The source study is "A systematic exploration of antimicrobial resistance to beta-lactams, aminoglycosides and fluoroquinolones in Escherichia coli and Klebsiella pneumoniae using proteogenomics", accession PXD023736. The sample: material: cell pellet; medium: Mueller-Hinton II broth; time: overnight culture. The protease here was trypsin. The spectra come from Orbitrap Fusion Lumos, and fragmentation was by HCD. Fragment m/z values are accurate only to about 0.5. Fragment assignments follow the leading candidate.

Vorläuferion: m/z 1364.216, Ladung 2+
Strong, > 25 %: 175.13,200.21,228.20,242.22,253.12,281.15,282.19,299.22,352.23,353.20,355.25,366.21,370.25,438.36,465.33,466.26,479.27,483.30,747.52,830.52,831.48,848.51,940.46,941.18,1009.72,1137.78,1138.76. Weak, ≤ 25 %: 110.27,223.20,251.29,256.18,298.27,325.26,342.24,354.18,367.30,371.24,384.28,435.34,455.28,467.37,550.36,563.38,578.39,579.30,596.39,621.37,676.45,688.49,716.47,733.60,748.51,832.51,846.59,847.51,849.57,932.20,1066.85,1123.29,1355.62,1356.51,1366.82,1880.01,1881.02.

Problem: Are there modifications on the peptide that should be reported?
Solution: Negative.

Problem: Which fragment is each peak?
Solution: 110.27 immonium H; 175.13 y1; 200.21 a2; 228.20 b2; 281.15 b3-H2O; 282.19 b3-NH3; 299.22 b3; 342.24 a4; 352.23 b4-H2O; 353.20 b4-NH3; 354.18 b4-NH3 13C; 370.25 b4; 371.24 b4 13C; 435.34 y3; 455.28 a5; 465.33 b5-H2O; 466.26 b5-NH3; 467.37 b5-NH3 13C; 483.30 b5; 563.38 y4; 578.39 b6-H2O; 596.39 b6; 676.45 y5; 716.47 b7-NH3; 733.60 b7; 747.52 y6; 748.51 y6 13C; 830.52 b8-H2O; 831.48 b8-NH3; 832.51 b8-NH3 13C; 846.59 y7; 847.51 y7 13C; 848.51 b8; 849.57 b8 13C; 940.46 y16 2+; 1009.72 y8; 1066.85 y18 2+; 1123.29 y19 2+; 1137.78 y9; 1138.76 y9 13C; 1366.82 y11; 1880.01 y16; 1881.02 y16 13C

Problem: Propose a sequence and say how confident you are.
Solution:
1. QVAAILHDPEASENDKYVALQFLR, confident